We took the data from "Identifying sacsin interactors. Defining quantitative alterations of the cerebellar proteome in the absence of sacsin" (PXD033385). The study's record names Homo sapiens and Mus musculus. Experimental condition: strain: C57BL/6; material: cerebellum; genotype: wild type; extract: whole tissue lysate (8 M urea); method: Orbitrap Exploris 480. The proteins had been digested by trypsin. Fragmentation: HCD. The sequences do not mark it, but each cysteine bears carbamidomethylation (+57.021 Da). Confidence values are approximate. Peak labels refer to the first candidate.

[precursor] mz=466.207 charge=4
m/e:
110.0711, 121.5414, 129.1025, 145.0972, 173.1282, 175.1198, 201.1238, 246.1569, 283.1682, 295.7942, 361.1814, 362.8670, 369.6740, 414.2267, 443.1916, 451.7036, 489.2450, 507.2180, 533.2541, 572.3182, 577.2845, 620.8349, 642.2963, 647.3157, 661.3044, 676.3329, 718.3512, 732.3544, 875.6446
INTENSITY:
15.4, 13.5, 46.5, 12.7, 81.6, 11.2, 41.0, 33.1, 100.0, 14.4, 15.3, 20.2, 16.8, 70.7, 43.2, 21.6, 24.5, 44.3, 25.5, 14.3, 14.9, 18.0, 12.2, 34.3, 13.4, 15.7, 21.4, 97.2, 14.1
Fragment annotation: 175.12: y1 +R, 246.16: y2 +A, 361.18: y3 +D, 489.25: y4 +Q, 647.32: y6 +SA, 718.35: y7 +A, 369.67: b6^2, 443.19: b7^2 +M(ox), 295.79: b7^3, 507.22: b8^2 +Q, 577.28: b5-64, 110.07: imm(H)
Hits:
  M(ox)RHEAPM(ox)QMASAQDAR (98%)
Chemical formula: C72H120N26O26S3
Monoisotopic mass: 1860.8029 Da
Bonds covered: 9 of 15
Precursor neutral mass: 1860.799 Da
Order taken from the database: M1-P6, S11-A12